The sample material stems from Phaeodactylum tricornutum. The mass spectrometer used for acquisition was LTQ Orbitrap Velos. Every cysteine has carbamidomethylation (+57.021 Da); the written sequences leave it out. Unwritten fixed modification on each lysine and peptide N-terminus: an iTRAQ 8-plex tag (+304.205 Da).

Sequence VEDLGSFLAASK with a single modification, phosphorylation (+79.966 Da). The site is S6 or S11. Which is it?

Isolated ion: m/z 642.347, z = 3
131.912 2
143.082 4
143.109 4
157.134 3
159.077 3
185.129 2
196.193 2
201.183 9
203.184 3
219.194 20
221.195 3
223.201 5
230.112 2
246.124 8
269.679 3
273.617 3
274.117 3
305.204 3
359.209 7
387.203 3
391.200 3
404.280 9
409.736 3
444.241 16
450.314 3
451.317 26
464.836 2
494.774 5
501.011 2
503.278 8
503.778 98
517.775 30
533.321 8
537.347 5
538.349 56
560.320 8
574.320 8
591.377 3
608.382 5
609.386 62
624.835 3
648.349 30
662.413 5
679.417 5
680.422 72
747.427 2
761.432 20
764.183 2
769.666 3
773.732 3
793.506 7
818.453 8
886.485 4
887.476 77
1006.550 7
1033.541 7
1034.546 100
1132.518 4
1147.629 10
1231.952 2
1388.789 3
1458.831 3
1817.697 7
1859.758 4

The modification sits at S6, so the peptide is VEDLGS[+79.9663]FLAASK. S6, not S11, is consistent with y2 at 538.349, y3 at 609.386 and y4 at 680.422.

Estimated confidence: very high
Fragment matches: b7-H3PO4 at 1034.546; b6-H3PO4 at 887.476; y4 at 680.422; y3 at 609.386; y2 at 538.349; b3 at 648.349; y1 at 451.317; b4 at 761.432; b8-H3PO4 at 1147.629; b1 at 404.280; b5 at 818.453; b2 at 533.321; y5 at 793.506; y4-H2O at 662.413; b7 at 1132.518; internal-AA at 143.082; internal-AS at 159.077; internal-LA-CO at 157.134; y3-H2O at 591.377; y2^2 at 269.679; internal-LA at 185.129; internal-AAS at 230.112